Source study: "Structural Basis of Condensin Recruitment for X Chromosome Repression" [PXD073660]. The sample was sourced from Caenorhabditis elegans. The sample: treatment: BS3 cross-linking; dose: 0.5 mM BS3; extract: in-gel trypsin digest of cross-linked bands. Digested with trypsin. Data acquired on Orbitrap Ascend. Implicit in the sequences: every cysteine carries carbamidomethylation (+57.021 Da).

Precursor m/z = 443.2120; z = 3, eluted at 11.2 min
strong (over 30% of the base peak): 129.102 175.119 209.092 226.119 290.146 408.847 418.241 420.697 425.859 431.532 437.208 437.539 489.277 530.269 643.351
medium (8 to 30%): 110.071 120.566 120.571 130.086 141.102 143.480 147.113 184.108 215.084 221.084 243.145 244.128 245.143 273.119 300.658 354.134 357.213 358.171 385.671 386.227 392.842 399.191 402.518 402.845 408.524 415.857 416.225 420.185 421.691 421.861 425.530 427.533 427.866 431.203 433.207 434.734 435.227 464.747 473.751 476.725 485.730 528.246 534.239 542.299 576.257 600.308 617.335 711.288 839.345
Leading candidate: NKDSIEQAKDR plus an aluminium ion in place of three protons (+23.958 Da), site not determined (fairly high)
Protein match: Chromosome condensation protein dpy-27 (dpy-27, P48996)
Location: 914-924
Protein's organism: Caenorhabditis elegans
Measured neutral mass: 1326.614 Da
Assigned peaks:
prec-NH3^3 437.54
y(1) 175.12
prec-H2O^3 437.21
y(2) 290.15
b(2)-NH3 226.12
y(4) 489.28
y(3) 418.24
y(8)-H2O^2 476.73
y(9)-H2O^2 534.24
b(6) 711.29
y(7)-H2O^2 433.21
y(5) 617.34
y(2)-NH3 273.12
b(2) 243.15
y(5)-NH3 600.31
y(5)-NH3^2 300.66
y(8)^2 485.73
b(3) 358.17
y(6)^2 385.67
b(7) 839.35
y(4)^2 245.14